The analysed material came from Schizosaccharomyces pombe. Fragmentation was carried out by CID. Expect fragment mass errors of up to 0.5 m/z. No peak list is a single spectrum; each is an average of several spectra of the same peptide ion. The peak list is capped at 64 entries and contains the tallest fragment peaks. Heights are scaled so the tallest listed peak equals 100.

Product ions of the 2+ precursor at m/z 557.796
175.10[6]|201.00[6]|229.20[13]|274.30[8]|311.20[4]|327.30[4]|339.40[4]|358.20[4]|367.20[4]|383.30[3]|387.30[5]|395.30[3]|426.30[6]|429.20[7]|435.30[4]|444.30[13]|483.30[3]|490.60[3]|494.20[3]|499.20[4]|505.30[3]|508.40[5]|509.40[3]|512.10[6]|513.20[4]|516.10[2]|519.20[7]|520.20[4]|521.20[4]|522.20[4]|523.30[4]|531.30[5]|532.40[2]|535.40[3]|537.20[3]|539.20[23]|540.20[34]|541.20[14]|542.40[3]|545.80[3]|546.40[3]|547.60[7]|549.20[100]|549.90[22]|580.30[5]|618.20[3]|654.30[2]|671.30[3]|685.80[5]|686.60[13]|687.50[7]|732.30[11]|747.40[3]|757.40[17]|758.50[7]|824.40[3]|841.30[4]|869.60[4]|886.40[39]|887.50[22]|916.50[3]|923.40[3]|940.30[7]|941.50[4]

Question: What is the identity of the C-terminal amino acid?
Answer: R, arginine.

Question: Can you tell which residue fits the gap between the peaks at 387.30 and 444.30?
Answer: The match is glycine (G): gap 57.00, residue mass 57.02.

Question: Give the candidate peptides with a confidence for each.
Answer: VEEAQNGLVR
Estimated confidence: almost certain

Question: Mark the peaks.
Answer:
m/z 175.10: y1+
m/z 229.20: b2+
m/z 274.30: y2+
m/z 358.20: b3+
m/z 387.30: y3+
m/z 426.30: y4-H2O+
m/z 429.20: b4+
m/z 444.30: y4+
m/z 539.20: b5-H2O+
m/z 540.20: b5-NH3+
m/z 541.20: b5-NH3+ isotope
m/z 549.20: precursor-H2O++
m/z 654.30: b6-NH3+
m/z 671.30: b6+
m/z 686.60: y6+
m/z 687.50: y6+ isotope
m/z 757.40: y7+
m/z 758.50: y7+ isotope
m/z 824.40: b8-NH3+
m/z 841.30: b8+
m/z 886.40: y8+
m/z 887.50: y8+ isotope
m/z 923.40: b9-NH3+

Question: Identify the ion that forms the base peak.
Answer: m/z 549.20 is identified as precursor-H2O++, representing the whole peptide after loss of water.

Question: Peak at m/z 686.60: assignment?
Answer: The signal at m/z 686.60 is annotated y6+: the last 6 residues (QNGLVR), charge 1+.

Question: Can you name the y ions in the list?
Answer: y1, y2, y3, y4, y6, y7 and y8.